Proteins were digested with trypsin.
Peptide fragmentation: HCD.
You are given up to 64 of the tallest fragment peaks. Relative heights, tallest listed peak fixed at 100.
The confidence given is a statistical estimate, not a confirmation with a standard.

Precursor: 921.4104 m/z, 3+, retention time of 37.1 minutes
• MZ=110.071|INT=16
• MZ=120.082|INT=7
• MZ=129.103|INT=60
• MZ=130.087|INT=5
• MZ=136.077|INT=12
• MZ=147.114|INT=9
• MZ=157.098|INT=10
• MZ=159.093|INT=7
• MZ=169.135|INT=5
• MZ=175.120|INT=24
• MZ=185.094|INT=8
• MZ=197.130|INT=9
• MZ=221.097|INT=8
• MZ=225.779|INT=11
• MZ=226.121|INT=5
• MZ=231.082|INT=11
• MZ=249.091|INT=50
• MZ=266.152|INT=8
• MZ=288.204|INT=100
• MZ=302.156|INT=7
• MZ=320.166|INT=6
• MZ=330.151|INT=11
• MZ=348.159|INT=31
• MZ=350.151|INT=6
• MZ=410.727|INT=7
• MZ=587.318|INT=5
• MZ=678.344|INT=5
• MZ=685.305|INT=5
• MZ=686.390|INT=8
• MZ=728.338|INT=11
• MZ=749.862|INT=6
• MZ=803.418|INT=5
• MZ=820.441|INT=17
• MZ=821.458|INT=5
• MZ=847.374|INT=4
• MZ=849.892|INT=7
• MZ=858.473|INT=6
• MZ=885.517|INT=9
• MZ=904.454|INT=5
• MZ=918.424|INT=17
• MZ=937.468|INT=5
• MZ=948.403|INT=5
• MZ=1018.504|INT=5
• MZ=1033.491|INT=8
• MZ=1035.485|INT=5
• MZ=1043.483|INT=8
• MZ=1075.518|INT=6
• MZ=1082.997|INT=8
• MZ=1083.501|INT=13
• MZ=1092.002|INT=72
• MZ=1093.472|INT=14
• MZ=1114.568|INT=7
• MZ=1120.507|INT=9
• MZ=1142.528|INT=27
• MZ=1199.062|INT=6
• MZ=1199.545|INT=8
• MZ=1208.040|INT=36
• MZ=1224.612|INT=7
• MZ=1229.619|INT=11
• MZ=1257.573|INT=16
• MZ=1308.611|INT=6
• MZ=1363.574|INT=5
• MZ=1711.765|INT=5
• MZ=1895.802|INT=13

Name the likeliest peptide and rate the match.
M(ox)TVMTPSYHAESYSPEDNRFDLR (very high, 99%)

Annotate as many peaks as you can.
110.071: imm. H
120.082: imm. F
136.077: imm. Y
175.120: y1
185.094: b2-CH4SO
221.097: a2
231.082: b2-H2O
249.091: b2
288.204: y2
320.166: a3
330.151: b3-H2O
348.159: b3
410.727: y6++
749.862: y12++
803.418: y6-NH3
820.441: y6
849.892: y14++
918.424: y15++
1043.483: y17++
1082.997: y18-H2O++
1083.501: y18-H2O++ isotope
1092.002: y18++
1142.528: y19++
1199.545: y20-NH3++
1208.040: y20++
1257.573: y21++

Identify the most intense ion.
It is y2 at m/z 288.204: the last 2 residues (LR), charge 1+.

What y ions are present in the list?
y1, y2, y6, y12, y14, y15, y17, y18, y19, y20 and y21.